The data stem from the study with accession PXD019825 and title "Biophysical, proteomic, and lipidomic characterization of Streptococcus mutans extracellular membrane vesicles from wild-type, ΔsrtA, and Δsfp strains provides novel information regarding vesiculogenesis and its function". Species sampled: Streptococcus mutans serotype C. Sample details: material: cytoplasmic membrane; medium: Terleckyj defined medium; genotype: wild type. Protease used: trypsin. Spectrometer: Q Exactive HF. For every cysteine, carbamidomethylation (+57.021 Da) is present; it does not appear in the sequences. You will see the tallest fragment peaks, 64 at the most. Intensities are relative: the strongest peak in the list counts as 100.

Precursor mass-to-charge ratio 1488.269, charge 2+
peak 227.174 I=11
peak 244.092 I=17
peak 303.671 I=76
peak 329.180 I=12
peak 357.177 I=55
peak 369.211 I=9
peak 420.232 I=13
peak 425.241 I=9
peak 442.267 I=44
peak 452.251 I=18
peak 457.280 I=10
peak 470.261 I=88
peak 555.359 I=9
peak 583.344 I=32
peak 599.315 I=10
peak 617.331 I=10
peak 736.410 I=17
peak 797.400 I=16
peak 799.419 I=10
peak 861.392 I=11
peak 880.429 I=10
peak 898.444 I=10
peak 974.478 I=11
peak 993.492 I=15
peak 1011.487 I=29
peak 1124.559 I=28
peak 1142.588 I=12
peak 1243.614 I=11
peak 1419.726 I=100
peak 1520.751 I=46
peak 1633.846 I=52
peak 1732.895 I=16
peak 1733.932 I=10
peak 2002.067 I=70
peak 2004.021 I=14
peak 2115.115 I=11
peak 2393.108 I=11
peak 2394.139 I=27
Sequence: GADILIFDEPTAVLTPSEIQELMTIMK - fairly high
Modifications: none; Elemental formula: C133H219N29O43S2; Theoretical neutral mass: 2974.5283 Da; Intensity explained: 65%; Bond coverage: 11 of 26; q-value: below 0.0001; Protein's organism: Streptococcus mutans; Measured neutral mass: 2974.523 Da
Ions assigned: internal IL 227.174, b3 244.092, a4 329.180, b4 357.177, internal PTAV 369.211, a5 442.267, b5-H2O 452.251, b5 470.261, b6 583.344, y6 736.410, b9 974.478, y8 993.492, b12 1243.614, y12 1419.726, y13 1520.751, y14 1633.846, y15 1732.895, y18 2002.067